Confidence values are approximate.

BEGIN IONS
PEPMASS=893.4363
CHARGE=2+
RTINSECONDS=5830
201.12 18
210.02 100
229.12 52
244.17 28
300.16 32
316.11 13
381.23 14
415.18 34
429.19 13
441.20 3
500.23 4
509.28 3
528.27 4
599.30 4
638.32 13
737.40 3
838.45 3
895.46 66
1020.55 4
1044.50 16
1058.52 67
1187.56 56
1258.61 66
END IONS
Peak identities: 244.17 [y2] | 381.23 [y3] | 509.28 [y4] | 638.32 [y5] | 737.40 [y6] | 838.45 [y7] | 895.46 [y8] | 1058.52 [y9] | 1187.56 [y10] | 1258.61 [y11] | 229.12 [b2] | 300.16 [b3] | 415.18 [b4] | 528.27 [b5] | 599.30 [b6] | 201.12 [a2] | 316.11 [int EAD] | 429.19 [int EADL]
Best match: VEADLAEYGTVEQHPK (prob. 99%)
PTMs: none | Calculated mass: 1784.8581 Da | Mass error: -0.0 ppm | Explained intensity: 79% | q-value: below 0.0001 | Order taken from the database: V1-E2, P15-K16

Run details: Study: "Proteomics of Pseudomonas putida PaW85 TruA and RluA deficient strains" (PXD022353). Source organism: Pseudomonas putida KT2440. Enzyme: trypsin. MS instrument: LTQ Orbitrap XL.